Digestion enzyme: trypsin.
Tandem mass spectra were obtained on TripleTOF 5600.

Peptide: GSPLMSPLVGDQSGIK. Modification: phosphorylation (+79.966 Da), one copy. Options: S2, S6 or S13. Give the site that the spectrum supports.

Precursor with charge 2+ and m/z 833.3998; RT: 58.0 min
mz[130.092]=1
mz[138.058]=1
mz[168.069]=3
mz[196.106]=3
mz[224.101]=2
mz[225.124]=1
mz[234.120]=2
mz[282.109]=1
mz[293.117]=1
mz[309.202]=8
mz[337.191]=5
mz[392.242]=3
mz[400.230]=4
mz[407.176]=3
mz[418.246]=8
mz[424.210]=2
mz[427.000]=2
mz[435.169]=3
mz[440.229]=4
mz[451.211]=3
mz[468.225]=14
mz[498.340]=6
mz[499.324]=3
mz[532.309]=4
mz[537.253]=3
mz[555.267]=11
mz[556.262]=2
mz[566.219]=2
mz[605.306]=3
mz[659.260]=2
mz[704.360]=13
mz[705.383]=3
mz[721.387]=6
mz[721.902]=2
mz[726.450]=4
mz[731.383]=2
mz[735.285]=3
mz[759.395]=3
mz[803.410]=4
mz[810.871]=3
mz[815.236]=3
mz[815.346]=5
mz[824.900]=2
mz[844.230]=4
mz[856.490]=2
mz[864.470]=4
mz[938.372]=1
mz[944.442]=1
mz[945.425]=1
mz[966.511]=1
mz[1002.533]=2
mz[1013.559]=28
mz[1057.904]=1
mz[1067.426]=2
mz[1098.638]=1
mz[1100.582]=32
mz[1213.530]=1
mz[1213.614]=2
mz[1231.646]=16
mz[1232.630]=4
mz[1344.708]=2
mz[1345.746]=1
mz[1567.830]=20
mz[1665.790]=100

ion(s): y14++ at 721.387, y11 at 1100.582 and y12 at 1231.646 | fits: S2 | does not fit: S6. Looking at y10 at 1013.559, y11 at 1100.582 and y12 at 1231.646, the match is with S2, not with S13. The residue carrying it is S2: GS[Phospho]PLMSPLVGDQSGIK.

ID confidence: 0.99
Ion assignments: 224.101 -> b3-H3PO4, 337.191 -> b4-H3PO4, 435.169 -> b4, 468.225 -> b5-H3PO4, 532.309 -> y5, 555.267 -> b6-H3PO4, 704.360 -> y7, 721.387 -> y14++, 803.410 -> y8, 824.900 -> precursor-NH3++, 864.470 -> b9-H3PO4, 944.442 -> b9-H2O, 1013.559 -> y10, 1100.582 -> y11, 1213.614 -> y12-H2O, 1231.646 -> y12, 1344.708 -> y13, 1665.790 -> precursor